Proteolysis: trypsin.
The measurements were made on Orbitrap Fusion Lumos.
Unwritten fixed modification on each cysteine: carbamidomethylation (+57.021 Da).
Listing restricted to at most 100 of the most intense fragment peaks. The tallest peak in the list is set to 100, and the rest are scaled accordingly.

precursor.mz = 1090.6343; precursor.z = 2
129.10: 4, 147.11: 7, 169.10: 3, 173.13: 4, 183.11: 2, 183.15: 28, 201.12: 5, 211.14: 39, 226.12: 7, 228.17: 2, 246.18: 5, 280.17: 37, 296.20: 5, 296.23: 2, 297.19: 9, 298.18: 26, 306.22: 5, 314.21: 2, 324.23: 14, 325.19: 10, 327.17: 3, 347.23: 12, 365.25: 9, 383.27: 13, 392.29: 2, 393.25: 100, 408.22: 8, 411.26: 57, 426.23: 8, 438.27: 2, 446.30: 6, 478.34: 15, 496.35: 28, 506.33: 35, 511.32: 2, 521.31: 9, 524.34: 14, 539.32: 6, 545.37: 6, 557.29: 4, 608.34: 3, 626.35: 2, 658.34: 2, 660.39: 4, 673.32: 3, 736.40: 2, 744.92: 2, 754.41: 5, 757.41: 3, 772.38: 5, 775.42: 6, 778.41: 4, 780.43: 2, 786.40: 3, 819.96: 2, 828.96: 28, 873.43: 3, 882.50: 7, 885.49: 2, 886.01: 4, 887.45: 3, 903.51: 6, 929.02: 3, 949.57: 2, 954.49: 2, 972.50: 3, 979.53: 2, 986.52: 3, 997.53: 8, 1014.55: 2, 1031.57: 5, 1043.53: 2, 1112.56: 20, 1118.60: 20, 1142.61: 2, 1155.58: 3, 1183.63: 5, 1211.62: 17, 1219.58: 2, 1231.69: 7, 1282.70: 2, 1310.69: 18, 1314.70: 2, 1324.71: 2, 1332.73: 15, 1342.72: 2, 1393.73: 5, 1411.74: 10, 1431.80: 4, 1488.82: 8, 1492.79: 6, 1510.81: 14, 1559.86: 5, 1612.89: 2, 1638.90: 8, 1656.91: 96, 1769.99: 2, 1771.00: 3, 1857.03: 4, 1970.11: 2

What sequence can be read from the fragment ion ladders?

The precursor at m/z 1090.6343, charge 2+, has a neutral mass of 2179.254 Da.

y series, C-terminal residue first, counted from water plus a proton (19.018):
y1 147.11: +128.09 = K
y2 246.18: +99.07 = V
y3 347.23: +101.05 = T
y4 446.30: +99.07 = V
y5 545.37: +99.07 = V
y6 660.39: +115.02 = D
y7 775.42: +115.03 = D
y8 903.51: +128.09 = K
y9 1031.57: +128.06 = Q
y10 1118.60: +87.03 = S
y11 1231.69: +113.09 = L/I
y12 1332.73: +101.04 = T
y13 1431.80: +99.07 = V
y14 1488.82: +57.02 = G
y15 1559.86: +71.04 = A
y16 1656.91: +97.05 = P
y17 1769.99: +113.08 = L/I
y18 1857.03: +87.04 = S
y19 1970.11: +113.08 = L/I
Mass difference, last y ion to MH+: 210.15 = a gap consistent with L/I + P

From a start of one proton (1.007), the b ions read from the N-terminal end:
b2 211.14: +210.13 = a gap consistent with L/I + P
b3 324.23: +113.09 = L/I
b4 411.26: +87.03 = S
b5 524.34: +113.08 = L/I
b? 949.57: +425.23 = a gap of unknown composition

Sequence with mass gaps: <210.13>LSLPAGVTLSQKDDVVTVK. L stands for leucine or isoleucine, which have the same mass.

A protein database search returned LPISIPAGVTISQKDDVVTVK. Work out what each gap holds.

The gap of 210.13 is LP, calculated 210.137.
Calculated mass 2179.246 Da; observed 2179.254 Da.

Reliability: 0.99
Interpreted peaks:
- y1-18, 129.10
- y1, 147.11
- int(PA), 169.10
- int(IS-28), 173.13
- int(IS-18), 183.11
- a2, 183.15
- int(IS), 201.12
- b2, 211.14
- int(PAG), 226.12
- y2-18, 228.17
- y2, 246.18
- int(PIS-18), 280.17
- int(ISI-18), 296.20
- a3, 296.23
- int(PIS), 298.18
- b3-18, 306.22
- int(ISI), 314.21
- b3, 324.23
- int(PAGV), 325.19
- y3, 347.23
- a4, 383.27
- b4-18, 393.25
- b4, 411.26
- int(PAGVT), 426.23
- y4, 446.30
- a5, 496.35
- b5-18, 506.33
- b5, 524.34
- int(PAGVTI), 539.32
- y5, 545.37
- y6, 660.39
- y14-17^2, 736.40
- y14^2, 744.92
- y7-18, 757.41
- y7, 775.42
- y15^2, 780.43
- y16-18^2, 819.96
- y16^2, 828.96
- y8, 903.51
- y18^2, 929.02
- b10, 949.57
- y9-17, 1014.55
- y9, 1031.57
- y10, 1118.60
- y11, 1231.69
- y12, 1332.73
- y13, 1431.80
- y14, 1488.82
- y15, 1559.86
- y16-18, 1638.90
- y16, 1656.91
- y17, 1769.99
- y17 M+1, 1771.00
- y18, 1857.03
- y19, 1970.11